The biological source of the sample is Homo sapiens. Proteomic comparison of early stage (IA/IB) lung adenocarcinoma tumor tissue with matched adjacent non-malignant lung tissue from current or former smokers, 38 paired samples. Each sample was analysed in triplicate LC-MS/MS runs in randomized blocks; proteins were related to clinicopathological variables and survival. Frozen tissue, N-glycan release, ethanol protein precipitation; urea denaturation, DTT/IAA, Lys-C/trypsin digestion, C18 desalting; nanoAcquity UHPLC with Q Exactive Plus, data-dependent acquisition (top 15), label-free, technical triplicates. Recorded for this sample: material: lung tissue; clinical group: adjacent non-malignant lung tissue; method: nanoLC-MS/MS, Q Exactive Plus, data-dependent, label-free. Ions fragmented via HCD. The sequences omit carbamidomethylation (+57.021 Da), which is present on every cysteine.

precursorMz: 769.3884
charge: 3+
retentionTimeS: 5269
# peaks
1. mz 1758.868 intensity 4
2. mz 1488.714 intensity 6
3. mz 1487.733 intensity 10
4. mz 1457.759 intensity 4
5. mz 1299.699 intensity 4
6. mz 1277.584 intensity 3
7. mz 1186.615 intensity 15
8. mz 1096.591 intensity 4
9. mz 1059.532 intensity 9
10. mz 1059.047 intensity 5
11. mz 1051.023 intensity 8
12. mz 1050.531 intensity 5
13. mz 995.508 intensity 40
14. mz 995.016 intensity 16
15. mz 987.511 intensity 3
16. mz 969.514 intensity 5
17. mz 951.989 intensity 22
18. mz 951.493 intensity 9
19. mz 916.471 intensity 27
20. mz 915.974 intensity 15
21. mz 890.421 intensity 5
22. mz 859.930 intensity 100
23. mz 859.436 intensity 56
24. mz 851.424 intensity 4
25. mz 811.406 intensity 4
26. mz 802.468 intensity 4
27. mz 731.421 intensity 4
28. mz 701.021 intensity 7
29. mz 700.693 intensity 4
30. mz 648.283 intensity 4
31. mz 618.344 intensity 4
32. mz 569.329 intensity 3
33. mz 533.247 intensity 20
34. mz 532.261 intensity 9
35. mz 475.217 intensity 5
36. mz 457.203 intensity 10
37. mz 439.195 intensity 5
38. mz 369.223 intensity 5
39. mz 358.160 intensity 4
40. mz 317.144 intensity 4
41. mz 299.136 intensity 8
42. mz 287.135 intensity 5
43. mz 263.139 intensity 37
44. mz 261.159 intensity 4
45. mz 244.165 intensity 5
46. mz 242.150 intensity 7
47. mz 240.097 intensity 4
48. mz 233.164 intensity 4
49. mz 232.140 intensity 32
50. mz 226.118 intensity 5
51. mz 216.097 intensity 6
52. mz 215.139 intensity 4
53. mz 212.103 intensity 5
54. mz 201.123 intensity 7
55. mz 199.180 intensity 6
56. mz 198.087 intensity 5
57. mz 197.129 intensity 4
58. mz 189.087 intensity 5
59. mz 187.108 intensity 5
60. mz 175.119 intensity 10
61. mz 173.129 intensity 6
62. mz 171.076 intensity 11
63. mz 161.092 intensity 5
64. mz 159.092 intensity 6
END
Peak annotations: W immonium at 159.092, a2 at 161.092, b2-H2O at 171.076, y1 at 175.119, b2 at 189.087, internal QS-H2O at 198.087, internal QS at 216.097, y2 at 232.140, internal QSA at 287.135, b3-H2O at 299.136, b3 at 317.144, internal LED at 358.160, b5-H2O at 457.203, b5 at 475.217, y4 at 533.247, y13^2+ at 811.406, y14-NH3^2+ at 851.424, y14^2+ at 859.930, y15^2+ at 916.471, y16^2+ at 951.989, y17^2+ at 995.508, y18-H2O^2+ at 1050.531, y18-NH3^2+ at 1051.023, y18^2+ at 1059.532
Potential peptides:
* STQSAIPYALRVELEDWN(deam)GR	near certain, 99%
Modified residues: deamidation on N18
Theoretical neutral mass: 2305.1339 Da
Bond coverage: 9 of 19
From protein: Fibrinogen gamma chain (FGG, P02679)
Position in protein: 263-282
Observed mass: 2305.143 Da
Stretches of unproven order: S1-T2, Y8-D16, W17-N18